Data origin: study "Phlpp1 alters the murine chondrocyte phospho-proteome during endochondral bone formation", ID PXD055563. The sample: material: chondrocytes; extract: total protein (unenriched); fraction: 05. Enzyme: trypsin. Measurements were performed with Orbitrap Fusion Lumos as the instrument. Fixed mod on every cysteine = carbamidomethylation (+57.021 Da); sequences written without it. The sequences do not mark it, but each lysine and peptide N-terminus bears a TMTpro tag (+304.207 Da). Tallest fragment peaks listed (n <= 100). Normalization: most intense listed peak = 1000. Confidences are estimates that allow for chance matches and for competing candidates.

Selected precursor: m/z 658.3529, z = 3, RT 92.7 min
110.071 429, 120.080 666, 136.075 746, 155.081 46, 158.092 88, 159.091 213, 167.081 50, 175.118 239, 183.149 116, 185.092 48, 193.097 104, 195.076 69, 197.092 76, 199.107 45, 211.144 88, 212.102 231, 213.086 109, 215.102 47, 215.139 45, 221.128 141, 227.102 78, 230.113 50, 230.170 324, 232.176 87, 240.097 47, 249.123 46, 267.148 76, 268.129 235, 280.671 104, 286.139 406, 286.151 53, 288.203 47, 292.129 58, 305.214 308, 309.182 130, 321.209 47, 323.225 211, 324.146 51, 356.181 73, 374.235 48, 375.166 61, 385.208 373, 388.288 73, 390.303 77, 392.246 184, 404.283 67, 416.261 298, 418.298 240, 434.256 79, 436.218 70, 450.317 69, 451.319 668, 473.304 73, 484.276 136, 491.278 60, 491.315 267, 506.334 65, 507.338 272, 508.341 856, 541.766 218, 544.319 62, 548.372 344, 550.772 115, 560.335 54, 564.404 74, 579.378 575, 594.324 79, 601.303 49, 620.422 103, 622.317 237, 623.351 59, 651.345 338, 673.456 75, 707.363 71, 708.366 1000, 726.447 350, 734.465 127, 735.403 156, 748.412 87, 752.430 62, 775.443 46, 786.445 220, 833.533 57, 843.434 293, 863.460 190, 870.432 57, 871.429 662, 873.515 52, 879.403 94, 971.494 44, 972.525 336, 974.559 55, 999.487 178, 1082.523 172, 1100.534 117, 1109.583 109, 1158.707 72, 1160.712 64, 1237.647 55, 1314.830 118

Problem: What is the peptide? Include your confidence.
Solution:
- SVCGYQTFFAGK [99%]

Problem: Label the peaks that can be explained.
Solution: y1 451.32, y2 508.34, y3 579.38, y4 726.45, y5 873.52, y6 974.56, b1 392.25, b2 491.32, b3 651.35, b4 708.37, b5 871.43, b6 999.49, b7 1100.53, b2-H2O 473.30, b7-H2O 1082.52, a3 623.35, a5 843.43, a6 971.49, int QT-H2O 212.10, int TF-CO 221.13, int QT 230.11, int TF 249.12, int YQ 292.13, imm. F 120.08, imm. Y 136.08, cleaved tag 305.21
Probable co-eluting peptide: EGMLQHWELGQALR, charge 3, m/z 658.02; its peaks: y1 175.12, y2 288.20, b2 491.28, y5 544.32, b3 622.32, b4 735.40, y7 786.45, b5 863.46, y8 972.53, y9 1109.58, y10 1237.65